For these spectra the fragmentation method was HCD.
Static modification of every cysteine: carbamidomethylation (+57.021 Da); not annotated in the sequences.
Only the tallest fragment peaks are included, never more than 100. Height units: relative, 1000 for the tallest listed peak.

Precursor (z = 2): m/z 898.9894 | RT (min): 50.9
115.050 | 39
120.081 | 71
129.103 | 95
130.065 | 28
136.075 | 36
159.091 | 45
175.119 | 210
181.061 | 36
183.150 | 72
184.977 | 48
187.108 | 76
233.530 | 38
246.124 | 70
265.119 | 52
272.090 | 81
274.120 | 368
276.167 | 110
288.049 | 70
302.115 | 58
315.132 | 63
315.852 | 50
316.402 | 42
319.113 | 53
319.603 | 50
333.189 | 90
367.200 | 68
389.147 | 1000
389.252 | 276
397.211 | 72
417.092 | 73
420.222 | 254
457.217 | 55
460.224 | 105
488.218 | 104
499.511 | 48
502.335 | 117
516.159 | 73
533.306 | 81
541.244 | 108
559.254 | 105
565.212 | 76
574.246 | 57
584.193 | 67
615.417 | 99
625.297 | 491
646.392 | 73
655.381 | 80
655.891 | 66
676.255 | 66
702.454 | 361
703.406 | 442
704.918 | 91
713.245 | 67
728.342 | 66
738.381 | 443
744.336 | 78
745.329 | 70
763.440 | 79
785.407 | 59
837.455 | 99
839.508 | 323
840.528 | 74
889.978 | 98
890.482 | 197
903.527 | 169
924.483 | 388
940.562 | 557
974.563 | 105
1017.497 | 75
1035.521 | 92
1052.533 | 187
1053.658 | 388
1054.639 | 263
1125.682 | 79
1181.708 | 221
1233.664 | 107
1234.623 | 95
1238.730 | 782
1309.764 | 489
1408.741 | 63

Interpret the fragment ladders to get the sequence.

The precursor's neutral mass is 1795.964 Da, given m/z 898.9894 and charge 2+.

y series, reading in from the C-terminus, initial value water plus a proton (19.018):
y1 175.119: +156.101 = R
y2 276.167: +101.048 = T
y3 389.252: +113.085 = L/I
y4 502.335: +113.083 = L/I
y5 615.417: +113.082 = L/I
y6 702.454: +87.037 = S
y7 839.508: +137.054 = H
y8 940.562: +101.054 = T
y9 1053.658: +113.096 = L/I
y? 1181.708: +128.050 = a gap that could be Q, or A + G
y? 1238.730: +57.022 = G
y? 1309.764: +71.034 = A
Interval from the last y ion to the full peptide (MH+): 487.21 = a stretch of undetermined residues

b-ion ladder, read starting at the N-terminus, from a single proton (1.007):
b2 274.120: +273.113 = a gap that could be C(+57.02) + L/I, or S + W
b3 389.147: +115.027 = D
b4 488.218: +99.071 = V
b5 559.254: +71.036 = A
b? 744.336: +185.082 = a gap that could be A + N, or G + Q
b? 1408.741: +664.405 = a stretch of undetermined residues
Gap from the last b ion to MH+ - H2O: 370.22 = a stretch of undetermined residues

From these steps alone: [273.113 Da]DVAG[128.050 Da]LTHSLLLTR. L = Leu or Ile.

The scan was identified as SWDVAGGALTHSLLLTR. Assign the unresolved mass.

273.113: SW, 273.111 by calculation
128.050: GA, 128.059 by calculation
Peptide mass: 1795.958 Da (calculated).

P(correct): 0.99
Fragment assignments:
GG internal	115.050
immonium W	159.091
y1	175.119
a2	246.124
b2	274.120
y2	276.167
WD internal	302.115
b3	389.147
y3	389.252
a4	460.224
b4	488.218
y4	502.335
b5-H2O	541.244
b5	559.254
y5	615.417
y13^2	655.381
y6	702.454
y14^2	704.918
b8	744.336
y7	839.508
precursor-H2O^2	889.978
precursor-NH3^2	890.482
y8	940.562
y9	1053.658
y11	1181.708
y12	1238.730
y13	1309.764
b14	1408.741